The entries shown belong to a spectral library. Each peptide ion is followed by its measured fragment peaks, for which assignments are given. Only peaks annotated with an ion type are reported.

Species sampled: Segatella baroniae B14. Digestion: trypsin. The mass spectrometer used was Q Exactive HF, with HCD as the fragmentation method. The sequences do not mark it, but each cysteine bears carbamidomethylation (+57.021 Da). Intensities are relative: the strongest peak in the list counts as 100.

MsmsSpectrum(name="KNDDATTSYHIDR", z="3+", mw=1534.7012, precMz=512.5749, peakList={1178.545: (10, "y(10)"), 1063.517: (15, "y(9)"), 996.429: (6, "b(9)"), 992.480: (37, "y(8)"), 891.434: (59, "y(7)"), 833.365: (7, "b(8)"), 815.353: (7, "b(8)-18"), 790.385: (66, "y(6)"), 772.376: (6, "y(6)-18"), 728.322: (8, "b(7)-18"), 703.352: (48, "y(5)"), 695.800: (6, "y(12)-17^2"), 647.292: (8, "y(11)^2"), 645.284: (9, "b(6)"), 627.273: (11, "b(6)-18"), 589.774: (7, "y(10)^2"), 544.236: (13, "b(5)"), 540.289: (100, "y(4)"), 532.265: (10, "y(9)^2"), 527.214: (6, "b(5)-17"), 523.260: (13, "y(4)-17"), 506.900: (14, "parent-17^3"), 496.744: (10, "y(8)^2"), 473.199: (11, "b(4)"), 456.173: (7, "b(4)-17"), 446.219: (12, "y(7)^2"), 416.142: (9, "internal NDDA"), 403.230: (73, "y(3)"), 395.696: (10, "y(6)^2"), 388.160: (6, "internal SYH"), 366.177: (5, "internal HID"), 358.172: (6, "b(3)"), 352.181: (14, "y(5)^2"), 345.104: (21, "internal NDD"), 302.099: (7, "internal DDA"), 301.130: (8, "internal YH"), 290.146: (27, "y(2)"), 273.118: (6, "y(2)-17"), 270.648: (49, "y(4)^2"), 251.151: (7, "internal HI"), 231.061: (11, "internal DD"), 230.077: (23, "internal ND"), 226.119: (10, "b(2)-17"), 223.156: (7, "internal HI-28"), 202.083: (6, "internal ND-28"), 175.119: (65, "y(1)"), 158.092: (6, "y(1)-17"), 136.076: (66, "immonium Y"), 110.072: (48, "immonium H")})
Est. probability: 0.99

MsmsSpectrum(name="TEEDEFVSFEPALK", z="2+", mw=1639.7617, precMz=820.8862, peakList={1410.674: (21, "y(12)"), 1392.663: (5, "y(12)-18"), 1281.630: (19, "y(11)"), 1166.613: (14, "y(10)"), 1037.565: (35, "y(9)"), 890.497: (55, "y(8)"), 791.430: (87, "y(7)"), 751.276: (6, "b(6)"), 733.265: (8, "b(6)-18"), 704.398: (17, "y(6)"), 604.212: (10, "b(5)"), 586.201: (12, "b(5)-18"), 557.329: (12, "y(5)"), 539.317: (11, "y(5)-18"), 521.185: (5, "internal EDEF"), 475.167: (16, "b(4)"), 457.159: (10, "b(4)-18"), 428.286: (100, "y(4)"), 392.145: (8, "internal DEF"), 374.119: (13, "internal EED"), 360.141: (11, "b(3)"), 356.109: (12, "internal EED-18"), 342.130: (5, "b(3)-18"), 282.181: (10, "internal PAL"), 277.118: (7, "internal EF"), 260.197: (12, "y(2)"), 245.076: (9, "internal ED"), 231.097: (44, "b(2)"), 227.066: (6, "internal ED-18"), 213.086: (6, "b(2)-18"), 203.102: (41, "a(2)"), 169.097: (8, "internal PA"), 147.113: (9, "y(1)"), 130.086: (6, "y(1)-17"), 129.102: (7, "y(1)-18"), 120.081: (9, "immonium F")})
Est. probability: 0.99